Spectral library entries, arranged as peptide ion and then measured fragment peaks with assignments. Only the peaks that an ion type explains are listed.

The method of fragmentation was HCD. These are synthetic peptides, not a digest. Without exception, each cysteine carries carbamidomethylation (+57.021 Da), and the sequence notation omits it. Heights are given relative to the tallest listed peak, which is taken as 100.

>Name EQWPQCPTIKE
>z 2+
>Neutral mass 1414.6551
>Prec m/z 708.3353
(159.092,76) <immonium W>
(226.119,14) <internal-PQ>
(230.114,4) <a(2)>
(240.098,42) <b(2)-18>
(241.080,12) <b(2)-17>
(242.187,4) <internal-IK>
(258.109,74) <b(2)>
(276.156,31) <y(2)>
(294.181,3) <internal-PTI-18>
(312.193,3) <internal-PTI>
(341.128,4) <internal-CPT-18>
(359.137,4) <internal-CPT>
(386.149,27) <internal-PQC>
(389.240,4) <y(3)>
(412.200,2) <internal-QWP>
(426.176,9) <b(3)-18>
(440.287,6) <internal-PTIK>
(472.220,5) <internal-CPTI>
(478.233,4) <y(8)-17^2>
(486.745,29) <y(8)^2>
(569.333,2) <y(5)-18>
(571.272,5) <y(9)-17^2>
(572.226,3) <internal-WPQC>
(579.785,10) <y(9)^2>
(584.249,7) <internal-PQCPT>
(587.340,34) <y(5)>
(697.335,18) <internal-PQCPTI>
(729.359,3) <y(6)-18>
(730.345,4) <y(6)-17>
(747.371,21) <y(6)>
(857.416,2) <y(7)-18>
(858.404,5) <y(7)-17>
(875.432,6) <y(7)>
(954.474,3) <y(8)-18>
(972.483,100) <y(8)>
(1140.548,2) <y(9)-18>
(1141.537,2) <y(9)-17>
(1158.563,20) <y(9)>
How sure: 0.99

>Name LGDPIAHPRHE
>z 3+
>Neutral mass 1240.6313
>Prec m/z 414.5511
(110.071,22) <immonium H>
(143.118,8) <a(2)>
(148.060,4) <y(1)>
(171.113,13) <b(2)>
(181.108,6) <internal-AH-28>
(183.149,35) <internal-PI-28>
(185.092,3) <internal-DP-28>
(209.104,8) <internal-AH>
(211.144,16) <internal-PI>
(213.087,4) <internal-DP>
(254.161,7) <internal-PR>
(270.108,16) <internal-GDP>
(282.180,10) <internal-PIA>
(285.119,8) <y(2)>
(286.141,6) <b(3)>
(319.506,3) <y(8)^3>
(322.186,3) <internal-IAH>
(326.172,5) <internal-DPI>
(338.170,12) <y(5)^2>
(355.199,5) <a(4)>
(373.688,15) <y(6)^2>
(383.191,5) <b(4)>
(397.208,3) <internal-DPIA>
(419.241,8) <internal-PIAH>
(430.231,10) <y(7)^2>
(441.223,5) <y(3)>
(462.255,3) <internal-AHPR>
(469.751,3) <y(8)-18^2>
(470.247,4) <y(8)-17^2>
(478.757,82) <y(8)^2>
(521.244,7) <y(4)-17>
(536.269,6) <y(9)^2>
(538.273,100) <y(4)>
(564.781,19) <y(10)^2>
(675.332,44) <y(5)>
(729.348,3) <y(6)-17>
(746.369,72) <y(6)>
(859.456,20) <y(7)>
(956.514,7) <y(8)>
How sure: 0.99